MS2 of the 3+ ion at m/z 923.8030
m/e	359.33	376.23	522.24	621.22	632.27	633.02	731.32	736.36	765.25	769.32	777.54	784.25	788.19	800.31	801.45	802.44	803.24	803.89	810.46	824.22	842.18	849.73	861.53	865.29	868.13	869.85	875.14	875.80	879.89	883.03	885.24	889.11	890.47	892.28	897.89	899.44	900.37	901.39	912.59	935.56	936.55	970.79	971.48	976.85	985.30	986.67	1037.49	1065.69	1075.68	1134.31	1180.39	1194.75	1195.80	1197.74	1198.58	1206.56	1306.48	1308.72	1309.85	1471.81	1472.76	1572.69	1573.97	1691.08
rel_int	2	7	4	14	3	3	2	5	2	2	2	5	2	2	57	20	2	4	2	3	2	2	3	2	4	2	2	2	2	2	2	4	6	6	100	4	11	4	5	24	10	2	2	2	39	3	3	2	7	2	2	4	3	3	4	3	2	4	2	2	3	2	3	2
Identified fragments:
ion	m/z
y1	376.23
y5	801.45
y6	900.37
y7	1037.49
b2	522.24
b3	621.22
b7	1065.69
b8	1194.75
b9	1308.72
b10	1471.81
b10²⁺	736.36
b11	1572.69
b13²⁺	935.56
b14²⁺	985.30
a6	890.47
y5+i	802.44
y6+i	901.39
b8+i	1195.80
b9+i	1309.85
Leading candidate: (+229.16)-EYVPTVFENYTC(+57.02)HVPVNDK(+229.16), 0.99
Elemental formula: C120[13C]8H191N27[15N]2O37S; Theoretical neutral mass: 2768.3885 Da; Error: -0.5 ppm; Intensity explained: 48%; Source protein: Rho-related protein racB (PAPYR_7074, A0ABQ8UFD9); Protein positions: 34-52; Stretches of unproven order: E1-Y2, P4-F7, P15-D18

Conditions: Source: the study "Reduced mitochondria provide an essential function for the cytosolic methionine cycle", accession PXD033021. The sample comes from Paratrimastix pyriformis. Experimental condition: material: cells; tmt channels: differential centrifugation subcellular fractions (LOPIT). Digestion of the proteins employed trypsin. Fragment spectra were generated by CID and measured on Orbitrap Fusion. Fragment tolerance: 0.5 m/z.